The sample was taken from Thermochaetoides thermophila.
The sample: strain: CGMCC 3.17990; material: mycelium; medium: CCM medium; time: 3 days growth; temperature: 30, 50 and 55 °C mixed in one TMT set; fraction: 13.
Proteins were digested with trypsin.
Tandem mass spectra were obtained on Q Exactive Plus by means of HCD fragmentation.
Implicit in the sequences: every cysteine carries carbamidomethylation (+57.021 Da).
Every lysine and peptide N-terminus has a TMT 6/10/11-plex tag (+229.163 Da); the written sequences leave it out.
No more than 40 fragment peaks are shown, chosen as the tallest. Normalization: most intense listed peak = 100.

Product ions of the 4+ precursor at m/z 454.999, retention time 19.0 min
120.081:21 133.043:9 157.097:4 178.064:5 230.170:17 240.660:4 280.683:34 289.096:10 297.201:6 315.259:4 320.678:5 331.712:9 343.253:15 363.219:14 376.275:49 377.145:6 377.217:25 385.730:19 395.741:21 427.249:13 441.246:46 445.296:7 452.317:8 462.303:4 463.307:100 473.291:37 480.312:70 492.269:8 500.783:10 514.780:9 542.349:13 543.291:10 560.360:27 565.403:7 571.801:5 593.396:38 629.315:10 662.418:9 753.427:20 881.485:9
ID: LHICQFGGDPSK
Probability correct: 0.99
Modifications: only the fixed ones; Formula: C75[13C]8H131N19[15N]2O22S; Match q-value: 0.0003; Protein match: Carboxylic ester hydrolase (CTHT_0031800, G0S4V4); Species: Chaetomium thermophilum; Neutral mass: 1815.967 Da
Ions assigned: 120.08 = Imm-F, 133.04 = Imm-C(cam), 230.17 = tag ion, 240.66 = b2++, 280.68 = y3++, 289.10 = int(CQ), 297.20 = b3++, 315.26 = a1+, 343.25 = b1+, 376.28 = y1+, 377.15 = int(FGGD), 377.22 = b4++, 441.25 = b5++, 445.30 = y2-H2O+, 452.32 = a2+, 462.30 = b2-H2O+, 463.31 = y2+, 480.31 = b2+, 514.78 = b6++, 542.35 = y3-H2O+, 543.29 = b7++, 560.36 = y3+, 565.40 = a3+, 571.80 = b8++, 593.40 = b3+, 629.32 = b9++, 753.43 = b4+, 881.49 = b5+